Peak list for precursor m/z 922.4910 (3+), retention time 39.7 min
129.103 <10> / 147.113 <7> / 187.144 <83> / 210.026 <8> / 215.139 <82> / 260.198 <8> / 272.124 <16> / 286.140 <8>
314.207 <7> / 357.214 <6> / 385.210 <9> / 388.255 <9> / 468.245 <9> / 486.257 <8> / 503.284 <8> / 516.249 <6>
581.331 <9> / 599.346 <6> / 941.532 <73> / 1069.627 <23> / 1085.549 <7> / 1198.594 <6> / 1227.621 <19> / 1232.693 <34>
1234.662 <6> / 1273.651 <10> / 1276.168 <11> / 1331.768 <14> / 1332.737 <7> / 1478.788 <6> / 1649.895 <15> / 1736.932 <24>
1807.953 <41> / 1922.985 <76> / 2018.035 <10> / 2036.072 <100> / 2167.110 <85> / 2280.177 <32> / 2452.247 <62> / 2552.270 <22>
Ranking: {"TLVGDLMLDASGNFVYKPEVLDQLK": "90%"}
Modifications: none; Formula: C125H201N29O39S; Precursor mass error: +5.6 ppm; Bonds covered: 17 of 24
Peak labels: {"147.113": "y1", "260.198": "y2", "388.255": "y3", "503.284": "y4", "941.532": "y8", "1069.627": "y9", "1232.693": "y10", "1331.768": "y11", "1649.895": "y14", "1736.932": "y15", "1807.953": "y16", "1922.985": "y17", "2036.072": "y18", "2167.110": "y19", "2280.177": "y20", "2452.247": "y22", "1276.168": "y23²⁺", "215.139": "b2", "314.207": "b3", "486.257": "b5", "599.346": "b6", "129.103": "y1-H2O", "468.245": "b5-H2O", "581.331": "b6-H2O", "187.144": "a2", "272.124": "VGD internal", "286.140": "GDL internal", "385.210": "LVGD internal"}

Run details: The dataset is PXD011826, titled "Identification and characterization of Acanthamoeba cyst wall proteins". The sample was taken from Acanthamoeba castellanii str. Neff. Conditions of this sample: strain: Neff; material: purified mature cyst walls. The peptides result from digestion with trypsin.